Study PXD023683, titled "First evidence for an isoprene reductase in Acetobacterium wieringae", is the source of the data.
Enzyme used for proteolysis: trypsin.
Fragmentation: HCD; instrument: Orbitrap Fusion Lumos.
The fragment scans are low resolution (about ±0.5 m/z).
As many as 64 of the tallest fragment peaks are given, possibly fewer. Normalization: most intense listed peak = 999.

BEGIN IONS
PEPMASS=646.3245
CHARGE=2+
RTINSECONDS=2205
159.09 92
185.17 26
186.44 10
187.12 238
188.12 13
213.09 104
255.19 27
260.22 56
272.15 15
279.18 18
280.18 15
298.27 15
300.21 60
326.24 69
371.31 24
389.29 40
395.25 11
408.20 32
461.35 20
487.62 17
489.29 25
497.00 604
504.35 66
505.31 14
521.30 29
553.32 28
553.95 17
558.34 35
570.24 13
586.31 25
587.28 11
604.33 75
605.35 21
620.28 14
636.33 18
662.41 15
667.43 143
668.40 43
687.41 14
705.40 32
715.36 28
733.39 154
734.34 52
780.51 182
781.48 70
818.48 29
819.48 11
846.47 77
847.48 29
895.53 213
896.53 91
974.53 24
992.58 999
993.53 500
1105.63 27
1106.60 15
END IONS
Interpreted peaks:
y2	260.22
y3	389.29
y4	504.35
y5	667.43
y6	780.51
y7	895.53
y8	992.58
y8++	497.00
y9	1105.63
y9++	553.32
b2	187.12
b3	300.21
y3-H2O	371.31
y8-H2O	974.53
a2	159.09
y4 M+1	505.31
y5 M+1	668.40
y6 M+1	781.48
y7 M+1	896.53
y8 M+1	993.53
y9 M+1	1106.60
Best candidate: DALPDIYDEIK (prob. 0.99)
Precursor error: +0.1 ppm
Cleavages seen: 8 of 10
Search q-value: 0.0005
Observed mass: 1290.634 Da
Order taken from the database: D1-A2, I10-K11